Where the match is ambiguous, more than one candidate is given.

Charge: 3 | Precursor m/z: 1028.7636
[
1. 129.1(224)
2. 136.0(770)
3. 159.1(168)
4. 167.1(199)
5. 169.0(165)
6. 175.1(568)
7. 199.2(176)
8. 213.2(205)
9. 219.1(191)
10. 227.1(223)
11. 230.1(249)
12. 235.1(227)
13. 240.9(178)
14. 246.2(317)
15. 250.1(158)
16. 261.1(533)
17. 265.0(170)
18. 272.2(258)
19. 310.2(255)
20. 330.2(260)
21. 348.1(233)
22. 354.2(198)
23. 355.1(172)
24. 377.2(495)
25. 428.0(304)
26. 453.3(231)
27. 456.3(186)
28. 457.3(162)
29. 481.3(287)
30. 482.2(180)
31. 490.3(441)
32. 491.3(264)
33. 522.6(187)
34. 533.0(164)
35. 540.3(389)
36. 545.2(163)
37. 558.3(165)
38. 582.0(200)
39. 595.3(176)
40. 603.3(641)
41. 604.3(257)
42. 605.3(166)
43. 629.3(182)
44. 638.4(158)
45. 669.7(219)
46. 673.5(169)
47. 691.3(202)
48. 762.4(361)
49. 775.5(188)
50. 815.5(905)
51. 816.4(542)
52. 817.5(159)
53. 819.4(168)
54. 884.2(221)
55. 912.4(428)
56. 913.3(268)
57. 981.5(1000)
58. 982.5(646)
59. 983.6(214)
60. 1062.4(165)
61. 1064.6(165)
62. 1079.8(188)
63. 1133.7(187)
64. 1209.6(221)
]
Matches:
* DMPHPLAGSSSEEAVGGDST[Phospho]PS[Phospho]PDLLMAR [likely, 70%]
* DMPHPLAGSSSEEAVGGDS[Phospho]TPS[Phospho]PDLLMAR [long shot, 25%]
Source protein: Sorting nexin-30 (Snx30, Q8CE50)
Position in protein: 19-47
Species: Mus musculus
Peak assignments for the first candidate: 175.1 y1 | 246.2 y2 | 377.2 y3 | 490.3 y4 | 603.3 y5 | 815.5 y7 | 982.5 y8 | 540.3 y9(2+) | 1133.7 y21(2+) | 481.3 b4 | 691.3 b6 | 762.4 b7 | 819.4 b8 | 1209.6 b12 | 669.7 b13(2+) | 981.5 y9-98 | 582.0 y10-98(2+) | 219.1 a2 | 1062.4 b11-18 or y9-17 | 604.3 y5 iso1 | 816.4 y7 iso1 | 983.6 y8 iso1

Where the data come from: Species sampled: Mus musculus. The instrument in this experiment was Orbitrap Fusion Lumos. Fragment masses are of low resolution, good to about 0.5 m/z.